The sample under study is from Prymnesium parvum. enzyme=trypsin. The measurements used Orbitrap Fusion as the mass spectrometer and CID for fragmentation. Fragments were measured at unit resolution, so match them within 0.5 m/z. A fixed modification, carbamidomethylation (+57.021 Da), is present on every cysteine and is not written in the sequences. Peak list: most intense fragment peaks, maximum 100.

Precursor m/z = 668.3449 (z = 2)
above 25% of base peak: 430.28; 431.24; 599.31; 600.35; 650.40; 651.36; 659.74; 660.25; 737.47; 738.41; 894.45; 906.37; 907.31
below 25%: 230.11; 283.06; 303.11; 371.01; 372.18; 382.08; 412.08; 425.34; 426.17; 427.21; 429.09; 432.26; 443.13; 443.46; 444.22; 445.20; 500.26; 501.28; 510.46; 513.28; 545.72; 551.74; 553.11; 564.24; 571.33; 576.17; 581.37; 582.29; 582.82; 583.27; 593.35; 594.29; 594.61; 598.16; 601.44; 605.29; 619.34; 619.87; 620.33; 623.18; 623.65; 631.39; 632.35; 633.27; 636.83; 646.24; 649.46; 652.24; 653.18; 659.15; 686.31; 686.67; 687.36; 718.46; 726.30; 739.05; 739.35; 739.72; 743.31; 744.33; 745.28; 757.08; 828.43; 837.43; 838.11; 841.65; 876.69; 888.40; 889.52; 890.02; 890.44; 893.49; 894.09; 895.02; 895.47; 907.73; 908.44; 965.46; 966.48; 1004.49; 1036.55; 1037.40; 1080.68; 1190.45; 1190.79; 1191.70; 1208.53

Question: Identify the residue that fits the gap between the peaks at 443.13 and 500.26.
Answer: The match is glycine (G): gap 57.13, residue mass 57.02.

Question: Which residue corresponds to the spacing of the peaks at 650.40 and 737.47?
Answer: Difference 87.07, in line with serine (S) (residue mass 87.03).

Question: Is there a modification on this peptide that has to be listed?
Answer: No modifications to list.

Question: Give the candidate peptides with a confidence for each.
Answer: ATQAAGVSGYPSVK
Confidence: almost certain
Other candidates: nothing close

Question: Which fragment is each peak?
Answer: 430.28 [y4], 660.25 [parent-NH3++], 737.47 [y7], 650.40 [y6], 599.31 [b7], 906.37 [b10], 893.49 [y9], 443.13 [b5], 593.35 [y5], 582.29 [b7-NH3 or y12++], 372.18 [b4], 686.31 [b8], 500.26 [b6], 571.33 [a7], 726.30 [b9-NH3], 283.06 [b3-H2O], 426.17 [b5-NH3], 888.40 [b10-H2O], 581.37 [b7-H2O], 743.31 [b9]